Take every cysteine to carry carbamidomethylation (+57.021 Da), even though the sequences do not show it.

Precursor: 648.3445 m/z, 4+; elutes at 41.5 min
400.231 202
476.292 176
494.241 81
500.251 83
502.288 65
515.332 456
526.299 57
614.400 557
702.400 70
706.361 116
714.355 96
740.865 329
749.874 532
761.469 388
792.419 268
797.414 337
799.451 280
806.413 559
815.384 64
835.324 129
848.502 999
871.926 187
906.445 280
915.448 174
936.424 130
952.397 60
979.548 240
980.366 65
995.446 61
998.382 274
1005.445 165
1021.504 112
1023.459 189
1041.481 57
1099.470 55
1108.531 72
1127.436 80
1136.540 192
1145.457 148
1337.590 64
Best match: AIKYPSEHRDVDSLMSFVNLLR (fairly confident)
Elemental formula: C115H184N32O34S
Backbone bonds with an ion: 8 of 21
Explained peaks:
400.231 202 n/a
476.292 176 b4+
494.241 81 n/a
500.251 83 b13+++
502.288 65 n/a
515.332 456 y4+
526.299 57 n/a
614.400 557 y5+
702.400 70 n/a
706.361 116 b12++
714.355 96 n/a
740.865 329 b13-H2O++
749.874 532 b13++
761.469 388 y6+
792.419 268 n/a
797.414 337 b14-H2O++
799.451 280 n/a
806.413 559 b14++
815.384 64 n/a
835.324 129 n/a
848.502 999 y7+
871.926 187 b15++
906.445 280 b16-H2O++
915.448 174 b16++
936.424 130 n/a
952.397 60 n/a
979.548 240 y8+
980.366 65 n/a
995.446 61 n/a
998.382 274 n/a
1005.445 165 n/a
1021.504 112 n/a
1023.459 189 n/a
1041.481 57 n/a
1099.470 55 n/a
1108.531 72 n/a
1127.436 80 n/a
1136.540 192 n/a
1145.457 148 n/a
1337.590 64 n/a

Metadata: The sample was prepared from Arabidopsis thaliana. Sample details: material: rosette leaf, StrepTactin affinity eluate. Proteins were proteolysed with trypsin. Recorded on Q Exactive.